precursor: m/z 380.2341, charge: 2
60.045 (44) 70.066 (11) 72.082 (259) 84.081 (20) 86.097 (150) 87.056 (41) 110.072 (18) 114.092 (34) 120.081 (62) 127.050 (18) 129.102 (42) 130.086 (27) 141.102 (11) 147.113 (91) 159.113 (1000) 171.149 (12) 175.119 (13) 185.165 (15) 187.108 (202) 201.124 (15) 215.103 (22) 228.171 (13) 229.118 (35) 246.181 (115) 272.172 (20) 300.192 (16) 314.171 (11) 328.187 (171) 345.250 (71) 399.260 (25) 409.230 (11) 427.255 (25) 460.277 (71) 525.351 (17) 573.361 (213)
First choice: SVLDVVK
Conf.: almost certain
Calculated monoisotopic mass: 758.4538 Da | Share of listed intensity explained: 89% | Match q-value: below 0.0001 | Source protein: ABC-type transporter, periplasmic component: HAAT family (livK2, Q0K7B6) | Location: 393-399 | Protein's organism: Cupriavidus necator
Matched peaks: 60.05 = a(1) | 72.08 = immonium V | 84.08 = immonium K-NH3 | 86.10 = immonium L/I | 129.10 = y(1)-H2O | 130.09 = y(1)-NH3 | 147.11 = y(1) | 159.11 = a(2) | 187.11 = b(2) | 201.12 = int LD-CO | 215.10 = int DV | 228.17 = y(2)-H2O | 229.12 = int LD | 246.18 = y(2) | 300.19 = b(3) | 314.17 = int DVV | 328.19 = int VLD | 345.25 = y(3) | 427.26 = int VLDV | 460.28 = y(4) | 573.36 = y(5)

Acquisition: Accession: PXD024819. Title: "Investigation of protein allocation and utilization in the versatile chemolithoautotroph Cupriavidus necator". This one is from Cupriavidus necator H16. Sample details: strain: H16 (DSM 428); genome: GCA_000009285.2; material: whole cells; setting: chemostat steady state; medium: minimal medium, ammonium limitation (fructose carbon source); dilution rate: 0.20 per hour. The proteins underwent trypsin digestion. Fragment spectra were generated by HCD and measured on Q Exactive HF.